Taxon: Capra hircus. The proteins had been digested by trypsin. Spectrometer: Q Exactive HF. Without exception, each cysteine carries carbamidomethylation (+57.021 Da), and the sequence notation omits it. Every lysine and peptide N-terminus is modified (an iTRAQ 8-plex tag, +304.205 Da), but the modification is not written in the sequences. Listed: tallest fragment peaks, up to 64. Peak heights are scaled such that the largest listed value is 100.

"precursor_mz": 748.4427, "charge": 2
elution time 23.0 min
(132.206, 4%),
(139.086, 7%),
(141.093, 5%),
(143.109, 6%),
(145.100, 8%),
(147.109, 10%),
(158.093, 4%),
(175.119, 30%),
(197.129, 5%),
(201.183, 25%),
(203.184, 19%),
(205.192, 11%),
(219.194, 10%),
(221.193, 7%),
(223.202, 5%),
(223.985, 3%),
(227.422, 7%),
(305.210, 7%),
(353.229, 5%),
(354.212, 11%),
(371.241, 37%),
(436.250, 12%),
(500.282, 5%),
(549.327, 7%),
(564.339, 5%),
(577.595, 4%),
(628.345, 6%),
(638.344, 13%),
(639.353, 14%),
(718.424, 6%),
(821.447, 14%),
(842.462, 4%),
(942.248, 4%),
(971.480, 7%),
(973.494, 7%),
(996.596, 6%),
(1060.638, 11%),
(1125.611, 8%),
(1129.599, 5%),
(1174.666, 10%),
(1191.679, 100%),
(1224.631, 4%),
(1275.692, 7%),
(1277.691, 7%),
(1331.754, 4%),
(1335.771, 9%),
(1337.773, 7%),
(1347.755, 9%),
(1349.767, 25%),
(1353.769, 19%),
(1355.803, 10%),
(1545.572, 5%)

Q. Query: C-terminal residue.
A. It is arginine (R).

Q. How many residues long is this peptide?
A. Residue count: 7.

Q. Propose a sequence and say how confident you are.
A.
- MKQEPVR	almost certain, 98%

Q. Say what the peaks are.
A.
mz,ion
158.093,y1-17
175.119,y1
305.210,cleaved tag
353.229,y3-18
354.212,y3-17
371.241,y3
436.250,b1
500.282,y4
628.345,y5
996.596,b3
1060.638,y6

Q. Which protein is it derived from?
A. Ras homolog family member C (A0A8C2XUR4), residues 351 to 357 (not unique: other genes encoding it, 4).